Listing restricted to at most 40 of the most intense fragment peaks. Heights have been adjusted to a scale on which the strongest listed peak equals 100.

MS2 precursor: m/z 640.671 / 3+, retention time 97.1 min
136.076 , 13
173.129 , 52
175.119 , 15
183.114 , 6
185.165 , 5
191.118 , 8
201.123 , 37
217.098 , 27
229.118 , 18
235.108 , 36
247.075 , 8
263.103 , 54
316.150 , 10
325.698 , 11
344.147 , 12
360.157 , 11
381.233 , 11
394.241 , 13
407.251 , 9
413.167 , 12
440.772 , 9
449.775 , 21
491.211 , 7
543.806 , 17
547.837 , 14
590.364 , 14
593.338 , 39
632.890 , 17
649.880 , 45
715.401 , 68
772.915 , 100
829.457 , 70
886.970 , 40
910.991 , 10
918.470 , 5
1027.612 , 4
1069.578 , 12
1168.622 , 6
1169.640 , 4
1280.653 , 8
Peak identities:
175.119 → y1
543.806 → y9²⁺
593.338 → y10²⁺
649.880 → y11²⁺
715.401 → y12²⁺
772.915 → y13²⁺
829.457 → y14²⁺
886.970 → y15²⁺
263.103 → b2
491.211 → b4
1069.578 → y9-NH3
235.108 → a2
173.129 → internal-SL-CO
183.114 → internal-SL-H2O
201.123 → internal-SL
229.118 → internal-DI
247.075 → internal-DM
344.147 → internal-DID
360.157 → internal-IDM
Suggested sequence: FDIDMLVSLLRQENAR (confident)
Elemental formula: C83H138N24O26S
Calculated monoisotopic mass: 1918.9935 Da
Cleavages seen: 8 of 15
Measured neutral mass: 1918.991 Da

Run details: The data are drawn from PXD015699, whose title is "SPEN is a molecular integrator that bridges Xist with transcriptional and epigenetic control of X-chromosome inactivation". Origin (species): Mus musculus. Enzyme: trypsin. The spectra come from Q Exactive HF-X, and fragmentation was by HCD.